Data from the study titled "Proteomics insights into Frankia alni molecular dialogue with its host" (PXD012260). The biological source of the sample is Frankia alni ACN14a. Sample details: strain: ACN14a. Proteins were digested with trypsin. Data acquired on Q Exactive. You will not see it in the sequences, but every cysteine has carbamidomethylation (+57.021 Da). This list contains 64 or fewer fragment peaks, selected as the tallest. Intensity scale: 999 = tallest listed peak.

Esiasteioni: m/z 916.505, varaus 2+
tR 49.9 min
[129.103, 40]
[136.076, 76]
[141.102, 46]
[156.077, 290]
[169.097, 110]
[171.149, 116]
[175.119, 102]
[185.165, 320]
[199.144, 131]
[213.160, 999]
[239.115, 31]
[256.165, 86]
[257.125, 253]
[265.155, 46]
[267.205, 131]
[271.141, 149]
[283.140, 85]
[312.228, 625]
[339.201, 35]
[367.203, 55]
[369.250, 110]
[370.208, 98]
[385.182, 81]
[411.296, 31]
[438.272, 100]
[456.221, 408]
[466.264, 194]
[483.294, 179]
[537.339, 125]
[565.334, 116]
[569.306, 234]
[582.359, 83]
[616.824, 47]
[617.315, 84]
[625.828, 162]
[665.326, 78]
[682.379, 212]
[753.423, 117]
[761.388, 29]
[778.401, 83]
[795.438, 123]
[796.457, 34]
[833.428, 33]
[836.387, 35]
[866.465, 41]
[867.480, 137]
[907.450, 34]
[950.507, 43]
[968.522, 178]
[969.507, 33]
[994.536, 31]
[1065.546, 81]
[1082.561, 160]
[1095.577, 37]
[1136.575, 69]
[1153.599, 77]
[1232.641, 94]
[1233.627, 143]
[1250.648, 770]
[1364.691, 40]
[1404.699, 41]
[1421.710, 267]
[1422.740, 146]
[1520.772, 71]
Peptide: VLVVGNPANTNALIAQTH (near certain)
Elemental formula: C80H134N24O25
Theoretical neutral mass: 1830.9952 Da
Matched intensity: 80%
Bond coverage: 16 of 17
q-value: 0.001
From protein: Malate dehydrogenase (mdh, Q0RE66)
Position in protein: 127-144
Organism: Frankia alni
Neutral mass: 1830.995 Da
Peptide ends: one end was not made by the enzyme
Stretches of unproven order: V1-L2
Peak annotations: 141.102 [internal PA-CO]; 156.077 [y1]; 169.097 [internal PA]; 171.149 [internal VV-CO]; 185.165 [a2]; 199.144 [internal VV]; 213.160 [b2]; 239.115 [y2-H2O]; 256.165 [internal VVG]; 257.125 [y2]; 271.141 [internal VGN]; 283.140 [internal NPA]; 312.228 [b3]; 369.250 [internal LVVG]; 370.208 [internal VVGN]; 385.182 [y3]; 411.296 [b4]; 456.221 [y4]; 565.334 [b6-NH3]; 569.306 [y5]; 582.359 [b6]; 616.824 [y12-H2O 2+]; 617.315 [y12-NH3 2+]; 625.828 [y12 2+]; 682.379 [y6]; 753.423 [y7]; 867.480 [y8]; 950.507 [y9-H2O]; 968.522 [y9]; 1065.546 [y10-NH3]; 1082.561 [y10]; 1136.575 [y11-NH3]; 1153.599 [y11]; 1232.641 [y12-H2O]; 1233.627 [y12-NH3]; 1250.648 [y12]; 1364.691 [y13]; 1404.699 [y14-NH3]; 1421.710 [y14]; 1520.772 [y15]